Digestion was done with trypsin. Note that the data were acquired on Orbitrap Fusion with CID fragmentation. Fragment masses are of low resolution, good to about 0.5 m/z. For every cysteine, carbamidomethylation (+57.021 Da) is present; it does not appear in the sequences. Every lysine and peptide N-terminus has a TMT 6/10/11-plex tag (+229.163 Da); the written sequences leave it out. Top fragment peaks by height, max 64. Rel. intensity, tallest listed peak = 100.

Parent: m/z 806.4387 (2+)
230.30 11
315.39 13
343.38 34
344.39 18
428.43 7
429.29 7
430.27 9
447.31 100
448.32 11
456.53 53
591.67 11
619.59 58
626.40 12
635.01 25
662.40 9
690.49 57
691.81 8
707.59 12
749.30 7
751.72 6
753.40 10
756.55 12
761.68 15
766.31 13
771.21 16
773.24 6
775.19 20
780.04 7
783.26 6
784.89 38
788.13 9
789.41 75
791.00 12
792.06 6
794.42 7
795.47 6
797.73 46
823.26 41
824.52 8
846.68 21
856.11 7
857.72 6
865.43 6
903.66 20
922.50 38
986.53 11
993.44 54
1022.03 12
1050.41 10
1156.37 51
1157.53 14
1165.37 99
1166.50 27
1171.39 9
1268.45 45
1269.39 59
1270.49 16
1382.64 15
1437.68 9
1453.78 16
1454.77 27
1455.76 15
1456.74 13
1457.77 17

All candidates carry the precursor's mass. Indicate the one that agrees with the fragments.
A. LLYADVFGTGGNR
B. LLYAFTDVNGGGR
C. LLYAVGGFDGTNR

The answer is LLYAVGGFDGTNR, option C. b and y ions matched to peaks: 10 for A, 11 for B and 18 for C.

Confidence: confident
Peaks accounted for:
mz,ion
447.31,y4
789.41,b5
1269.39,y12
619.59,b3
690.49,b4
993.44,y10
456.53,b2
1156.37,y11
797.73,parent-H2O++
823.26,y8
922.50,y9
343.38,b1
846.68,b6
903.66,b7
1270.49,y12 M+1
761.68,a5
1157.53,y11 M+1
766.31,y7
315.39,a1
448.32,y4 M+1
662.40,a4
1437.68,b12
430.27,y4-NH3
428.43,a2
749.30,y7-NH3